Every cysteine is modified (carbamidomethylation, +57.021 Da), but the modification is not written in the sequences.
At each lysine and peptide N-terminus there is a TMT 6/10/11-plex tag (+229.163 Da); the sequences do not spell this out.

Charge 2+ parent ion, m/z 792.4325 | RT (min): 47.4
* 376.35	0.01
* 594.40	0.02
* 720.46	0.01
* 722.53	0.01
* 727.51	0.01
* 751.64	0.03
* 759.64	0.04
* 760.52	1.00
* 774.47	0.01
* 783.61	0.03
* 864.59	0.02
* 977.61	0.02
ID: TM[Oxidation]ELAAQSMK, 90%
Mods: oxidation on M2
Error: +2.5 ppm
Share of listed intensity explained: 6%
Bond coverage: 4 of 9
Source protein: Charged multivesicular body protein 4a (CHMP4A, Q9BY43)
Residues: 105-114
Protein's organism: Homo sapiens
Residues the ladder does not order: T1-L4, S8-M9
Peak assignments: y1 at 376.35 | y3 at 594.40 | b4 at 720.46 | y4 at 722.53 | precursor-H2O^2 at 783.61

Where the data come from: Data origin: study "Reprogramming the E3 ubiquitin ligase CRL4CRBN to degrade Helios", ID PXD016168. Sample: Homo sapiens. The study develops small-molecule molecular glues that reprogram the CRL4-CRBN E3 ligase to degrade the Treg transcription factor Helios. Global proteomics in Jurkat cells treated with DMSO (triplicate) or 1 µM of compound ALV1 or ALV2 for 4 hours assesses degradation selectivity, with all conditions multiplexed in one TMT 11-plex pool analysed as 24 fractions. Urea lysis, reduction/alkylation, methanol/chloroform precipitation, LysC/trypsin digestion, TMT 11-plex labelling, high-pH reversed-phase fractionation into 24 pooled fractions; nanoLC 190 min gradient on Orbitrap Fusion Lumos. The sample: run type: fraction series; strain: Jurkat; material: cells; health: T-cell acute lymphoblastic leukemia cell line; time: 4 hours; tmt channels: vehicle (DMSO) x3, ALV1 1 µM, ALV2 1 µM; fraction: 17. Digestion was done with trypsin. Fragmentation by CID; spectra measured on Orbitrap Fusion Lumos. Fragment masses are of low resolution, good to about 0.5 m/z.